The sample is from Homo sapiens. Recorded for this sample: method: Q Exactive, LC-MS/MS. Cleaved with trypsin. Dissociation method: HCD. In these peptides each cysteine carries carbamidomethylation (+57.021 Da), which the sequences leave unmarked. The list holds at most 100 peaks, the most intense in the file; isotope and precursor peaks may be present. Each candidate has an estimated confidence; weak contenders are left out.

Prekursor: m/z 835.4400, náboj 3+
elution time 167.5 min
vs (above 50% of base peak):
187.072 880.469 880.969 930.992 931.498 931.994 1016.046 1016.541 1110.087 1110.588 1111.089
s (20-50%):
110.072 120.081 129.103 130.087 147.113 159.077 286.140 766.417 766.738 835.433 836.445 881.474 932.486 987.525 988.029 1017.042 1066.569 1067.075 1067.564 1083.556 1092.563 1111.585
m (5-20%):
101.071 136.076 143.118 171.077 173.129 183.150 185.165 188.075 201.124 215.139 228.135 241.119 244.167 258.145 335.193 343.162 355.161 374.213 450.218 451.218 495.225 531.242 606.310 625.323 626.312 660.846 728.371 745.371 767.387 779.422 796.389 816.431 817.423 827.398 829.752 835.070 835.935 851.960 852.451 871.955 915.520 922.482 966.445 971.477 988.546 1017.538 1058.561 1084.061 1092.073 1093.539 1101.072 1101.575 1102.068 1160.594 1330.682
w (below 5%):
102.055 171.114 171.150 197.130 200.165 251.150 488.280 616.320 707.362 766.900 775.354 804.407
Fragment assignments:
mz,ion
101.071,imm. Q
129.103,y(1)-H2O
130.087,y(1)-NH3
143.118,int. AV-CO
147.113,y(1)
159.077,a(2)
171.114,int. AV
173.129,int. SI-CO
187.072,b(2)
188.075,b(2) M+1
197.130,int. LT-H2O
201.124,int. SI
215.139,int. LT
228.135,int. GAV
258.145,a(3)
286.140,b(3)
335.193,y(3)
355.161,b(4)-H2O
450.218,y(4)
531.242,b(6)
606.310,y(6)
616.320,y(12)-NH3^2
626.312,b(7)-H2O
707.362,y(7)
745.371,b(8)
766.900,y(15)^2
816.431,y(16)^2
835.433,prec^3
851.960,y(17)^2
871.955,y(18)-NH3^2
880.469,y(18)^2
880.969,y(18)^2 M+1
881.474,y(18)^2 M+2
922.482,y(19)-NH3^2
930.992,y(19)^2
931.498,y(19)^2 M+1
931.994,y(19)^2 M+2
987.525,y(20)^2
988.029,y(20)^2 M+1
1016.046,y(21)^2
1016.541,y(21)^2 M+1
1017.042,y(21)^2 M+2
1017.538,y(21)^2 M+3
1066.569,y(22)^2
1067.075,y(22)^2 M+1
1101.072,y(23)-H2O^2
1101.575,y(23)-NH3^2
1102.068,y(23)-NH3^2 M+1
1110.087,y(23)^2
1110.588,y(23)^2 M+1
1111.089,y(23)^2 M+2
1111.585,y(23)^2 M+3
Candidate peptides: {"DAVSTGLTGAVNVARGSIQTGVDTSK": 0.99}
Calculated mass: 2503.2878 Da; Precursor mass error: +4.1 ppm; Bond coverage: 15 of 25; Protein: Perilipin-4 (PLIN4, Q96Q06); Protein positions: 236-261